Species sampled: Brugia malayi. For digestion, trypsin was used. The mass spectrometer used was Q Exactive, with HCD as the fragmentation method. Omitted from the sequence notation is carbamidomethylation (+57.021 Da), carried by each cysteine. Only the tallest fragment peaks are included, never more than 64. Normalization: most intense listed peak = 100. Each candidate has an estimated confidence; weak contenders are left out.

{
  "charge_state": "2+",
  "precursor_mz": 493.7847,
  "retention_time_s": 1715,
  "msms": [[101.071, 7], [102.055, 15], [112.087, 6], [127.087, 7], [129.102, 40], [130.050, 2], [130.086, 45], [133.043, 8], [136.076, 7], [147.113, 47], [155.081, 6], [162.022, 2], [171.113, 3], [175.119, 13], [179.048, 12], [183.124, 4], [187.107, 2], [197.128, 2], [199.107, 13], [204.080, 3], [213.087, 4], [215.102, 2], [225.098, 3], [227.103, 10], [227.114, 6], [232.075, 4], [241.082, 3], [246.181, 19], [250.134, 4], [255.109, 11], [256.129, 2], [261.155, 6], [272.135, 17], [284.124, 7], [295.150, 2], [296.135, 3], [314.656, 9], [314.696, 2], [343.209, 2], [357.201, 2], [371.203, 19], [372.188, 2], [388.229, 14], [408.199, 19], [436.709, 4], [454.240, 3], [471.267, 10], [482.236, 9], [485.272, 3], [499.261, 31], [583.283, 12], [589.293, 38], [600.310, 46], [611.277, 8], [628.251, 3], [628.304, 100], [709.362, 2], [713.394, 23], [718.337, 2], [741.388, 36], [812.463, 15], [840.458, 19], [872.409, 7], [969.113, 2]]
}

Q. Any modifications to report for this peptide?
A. No modifications to list.

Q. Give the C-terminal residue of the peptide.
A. Residue: lysine (K).

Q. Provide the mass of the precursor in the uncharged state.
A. By the relation M = (m/z − 1.00728) × 2, M is 985.555 Da.

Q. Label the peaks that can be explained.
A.
101.071 → imm(Q)
102.055 → imm(E)
112.087 → imm(R-NH3)
129.102 → y1-H2O
130.086 → y1-NH3
147.113 → y1
187.107 → int DV-CO
215.102 → int DV
246.181 → y2
250.134 → b4++
255.109 → b2-NH3
272.135 → b2
314.656 → b5++
343.209 → a3
371.203 → b3
471.267 → a4
482.236 → b4-NH3
485.272 → precursor-NH3++
499.261 → b4
600.310 → a5
611.277 → b5-NH3
628.304 → b5
713.394 → a6
741.388 → b6
812.463 → a7
840.458 → b7

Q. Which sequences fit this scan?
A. RDVQEIVK
Posterior probability: 99%

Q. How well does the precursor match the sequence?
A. m/z (calc) = 493.7851; error = -0.8 ppm.

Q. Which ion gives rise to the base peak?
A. It is b5 at m/z 628.304: the first 5 residues (RDVQE), charge 1+.

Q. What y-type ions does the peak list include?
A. y1 and y2.